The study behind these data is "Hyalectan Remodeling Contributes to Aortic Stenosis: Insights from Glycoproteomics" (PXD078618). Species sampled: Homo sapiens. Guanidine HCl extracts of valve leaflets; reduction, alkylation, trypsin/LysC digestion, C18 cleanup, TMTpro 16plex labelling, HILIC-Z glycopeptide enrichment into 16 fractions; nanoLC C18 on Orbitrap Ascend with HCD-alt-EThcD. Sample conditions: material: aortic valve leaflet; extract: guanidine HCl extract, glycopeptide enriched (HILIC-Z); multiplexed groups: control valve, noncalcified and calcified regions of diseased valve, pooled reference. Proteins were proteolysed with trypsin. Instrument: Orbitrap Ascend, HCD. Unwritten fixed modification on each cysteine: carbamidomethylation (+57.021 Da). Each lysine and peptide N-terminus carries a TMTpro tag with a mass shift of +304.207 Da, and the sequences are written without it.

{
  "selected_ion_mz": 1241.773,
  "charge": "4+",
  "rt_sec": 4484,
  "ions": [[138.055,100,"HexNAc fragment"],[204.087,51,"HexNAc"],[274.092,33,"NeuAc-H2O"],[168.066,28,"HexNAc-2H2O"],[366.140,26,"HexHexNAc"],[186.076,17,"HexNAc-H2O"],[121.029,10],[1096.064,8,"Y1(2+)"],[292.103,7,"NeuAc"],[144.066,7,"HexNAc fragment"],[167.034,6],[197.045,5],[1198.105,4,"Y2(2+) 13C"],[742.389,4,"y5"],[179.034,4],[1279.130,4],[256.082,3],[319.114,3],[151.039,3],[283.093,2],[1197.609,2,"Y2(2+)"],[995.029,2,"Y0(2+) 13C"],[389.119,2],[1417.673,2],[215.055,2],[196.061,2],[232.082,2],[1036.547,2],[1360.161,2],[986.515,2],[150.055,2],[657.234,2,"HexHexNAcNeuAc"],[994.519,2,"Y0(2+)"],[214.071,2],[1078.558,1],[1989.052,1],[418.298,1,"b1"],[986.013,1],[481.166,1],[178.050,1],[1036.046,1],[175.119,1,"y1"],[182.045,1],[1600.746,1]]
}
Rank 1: LAN(HexNAc7Hex6NeuAc2)LTQGEDQYYLR
Confidence: probable
Molecular formula: C196[13C]7H324N30[15N]2O109; Theoretical neutral mass: 4963.0969 Da; Explained intensity: 81%; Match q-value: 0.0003; Organism: Homo sapiens; Residues whose order the peaks leave open: A2-D9, Q10-L13